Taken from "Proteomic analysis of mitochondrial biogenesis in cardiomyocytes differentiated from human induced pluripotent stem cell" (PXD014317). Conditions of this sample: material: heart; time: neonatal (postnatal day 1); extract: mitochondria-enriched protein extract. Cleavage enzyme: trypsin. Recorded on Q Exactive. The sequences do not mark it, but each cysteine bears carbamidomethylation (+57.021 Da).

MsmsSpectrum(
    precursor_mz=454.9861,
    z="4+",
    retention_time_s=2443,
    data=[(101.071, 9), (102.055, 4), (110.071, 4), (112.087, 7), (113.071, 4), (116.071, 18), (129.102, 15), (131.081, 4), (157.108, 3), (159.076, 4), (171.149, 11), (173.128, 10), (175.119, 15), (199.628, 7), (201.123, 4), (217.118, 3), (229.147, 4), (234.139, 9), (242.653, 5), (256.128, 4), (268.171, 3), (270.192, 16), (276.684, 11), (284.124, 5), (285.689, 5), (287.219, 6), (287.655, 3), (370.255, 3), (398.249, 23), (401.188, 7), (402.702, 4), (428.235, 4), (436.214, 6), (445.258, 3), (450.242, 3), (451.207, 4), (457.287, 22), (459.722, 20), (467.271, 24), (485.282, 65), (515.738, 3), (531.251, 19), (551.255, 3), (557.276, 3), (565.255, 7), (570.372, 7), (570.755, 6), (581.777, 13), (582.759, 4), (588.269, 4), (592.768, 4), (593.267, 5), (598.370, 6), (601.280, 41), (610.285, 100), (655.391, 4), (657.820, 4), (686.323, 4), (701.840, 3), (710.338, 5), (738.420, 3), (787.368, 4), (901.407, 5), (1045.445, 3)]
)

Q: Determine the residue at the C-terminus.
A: That is arginine (R).

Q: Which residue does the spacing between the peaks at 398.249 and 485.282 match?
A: Measured gap 87.033 versus residue mass 87.032: a match to serine (S).

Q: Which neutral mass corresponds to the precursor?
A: From (m/z − 1.00728) × 4 we get 1815.915 Da.

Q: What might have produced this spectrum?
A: RLQSIGTE(me)NTEENRR
Chance of being right: 90%

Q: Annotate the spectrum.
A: 175.119: y1, 445.258: y3, 287.655: y4 2+, 402.702: y6 2+, 459.722: y7 2+, 531.251: y8 2+, 581.777: y9 2+, 610.285: y10 2+, 710.338: y12 2+, 270.192: b2, 398.249: b3, 199.628: b3 2+, 485.282: b4, 598.370: b5, 655.391: b6, 157.108: y1-H2O, 428.235: y3-NH3, 557.276: y4-NH3, 686.323: y5-NH3, 787.368: y6-NH3, 901.407: y7-NH3, 451.207: y7-NH3 2+, 601.280: y10-H2O 2+, 657.820: y11-H2O 2+, 467.271: b4-H2O, 234.139: b4-H2O 2+, 738.420: b7-H2O, 370.255: a3, 457.287: a4, 570.372: a5, 131.081: internal GT-CO, 159.076: internal GT, 173.128: internal SI-CO, 201.123: internal SI, 101.071: Imm-Q, 102.055: Imm-E, 112.087: Imm-R-NH3

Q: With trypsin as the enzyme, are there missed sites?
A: 2 missed, following R1 and R14.